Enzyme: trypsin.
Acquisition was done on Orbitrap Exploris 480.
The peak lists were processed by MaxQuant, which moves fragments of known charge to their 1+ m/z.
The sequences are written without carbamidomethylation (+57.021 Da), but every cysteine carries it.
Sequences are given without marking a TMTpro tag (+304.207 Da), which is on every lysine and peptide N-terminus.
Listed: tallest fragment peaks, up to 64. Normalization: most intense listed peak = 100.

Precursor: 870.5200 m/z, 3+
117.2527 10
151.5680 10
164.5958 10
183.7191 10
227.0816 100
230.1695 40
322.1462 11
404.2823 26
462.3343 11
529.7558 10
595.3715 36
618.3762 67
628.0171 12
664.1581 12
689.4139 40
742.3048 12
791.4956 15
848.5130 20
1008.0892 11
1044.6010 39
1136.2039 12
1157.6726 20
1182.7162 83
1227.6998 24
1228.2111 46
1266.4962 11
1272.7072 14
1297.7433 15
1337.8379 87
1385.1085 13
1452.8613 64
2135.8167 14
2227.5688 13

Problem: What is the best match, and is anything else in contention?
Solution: VVDALGNAIDGKGPVGSK
Assignment confidence: 99%

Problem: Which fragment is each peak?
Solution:
1337.84,y8
618.38,b3
1452.86,y9
689.41,b4
1044.60,b8
595.37,y3
404.28,b1
1157.67,b9
848.51,y6
791.50,y5
1272.71,b10
1008.09,b15^2

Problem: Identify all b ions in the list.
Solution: b1, b3, b4, b8, b9, b10 and b15.

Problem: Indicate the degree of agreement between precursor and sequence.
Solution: Using the theoretical m/z of 870.5196, one obtains an error of +0.5 ppm.

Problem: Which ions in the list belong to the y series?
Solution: y3, y5, y6, y8 and y9.

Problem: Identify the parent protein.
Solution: ATP synthase F(1) complex subunit alpha, mitochondrial (Atp5f1a, P15999), residues 150 to 167; the same sequence is also encoded elsewhere (other genes: 1).